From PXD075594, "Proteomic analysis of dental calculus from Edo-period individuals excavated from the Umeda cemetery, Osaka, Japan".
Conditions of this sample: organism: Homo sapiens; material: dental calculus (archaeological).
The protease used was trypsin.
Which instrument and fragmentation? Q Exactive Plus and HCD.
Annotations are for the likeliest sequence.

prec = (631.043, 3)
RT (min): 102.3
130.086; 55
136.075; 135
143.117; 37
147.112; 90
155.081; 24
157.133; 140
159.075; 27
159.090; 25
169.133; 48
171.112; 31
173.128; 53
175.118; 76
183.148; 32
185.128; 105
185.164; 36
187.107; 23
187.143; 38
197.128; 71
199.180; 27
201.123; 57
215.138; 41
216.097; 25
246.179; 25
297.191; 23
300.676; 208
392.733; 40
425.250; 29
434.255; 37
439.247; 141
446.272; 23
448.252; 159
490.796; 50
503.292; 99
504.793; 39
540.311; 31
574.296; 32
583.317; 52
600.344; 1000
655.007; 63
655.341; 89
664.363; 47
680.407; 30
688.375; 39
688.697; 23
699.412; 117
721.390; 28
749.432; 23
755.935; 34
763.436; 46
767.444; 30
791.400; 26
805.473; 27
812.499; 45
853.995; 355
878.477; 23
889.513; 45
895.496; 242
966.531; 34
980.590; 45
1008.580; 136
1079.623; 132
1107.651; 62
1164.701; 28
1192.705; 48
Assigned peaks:
| m/z | ion |
|---|---|
| 175.118 | y(1) +R |
| 446.272 | y(4) +GLT |
| 503.292 | y(5) +G |
| 600.344 | y(6) +P |
| 300.676 | y(6)++ |
| 699.412 | y(7) +V |
| 812.499 | y(8) +I |
| 755.935 | y(14)++ |
| 805.473 | y(15)++ +V |
| 853.995 | y(16)++ +P |
| 889.513 | y(17)++ +A |
| 185.128 | b(2) +IA |
| 1079.623 | b(10) |
| 540.311 | b(10)++ |
| 1192.705 | b(11) +I |
| 583.317 | y(6)-NH3 |
| 157.133 | a(2) |
| 1164.701 | a(11) |
| 143.117 | int. GL-CO |
| 155.081 | int. PG |
| 169.133 | int. PV-CO |
| 171.112 | int. GL |
| 187.107 | int. VS |
| 187.143 | int. LT-CO |
| 197.128 | int. PV |
| 215.138 | int. LT |
| 216.097 | int. SQ |
| 680.407 | int. PVVREV |
Best candidate: IAPVVREVSQIVPGGLTR (99%)
Molecular formula: C84H147N25O24; Bonds covered: 10 of 17; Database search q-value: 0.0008; Neutral mass: 1890.107 Da; Order taken from the database: V5-Q10, G15-T17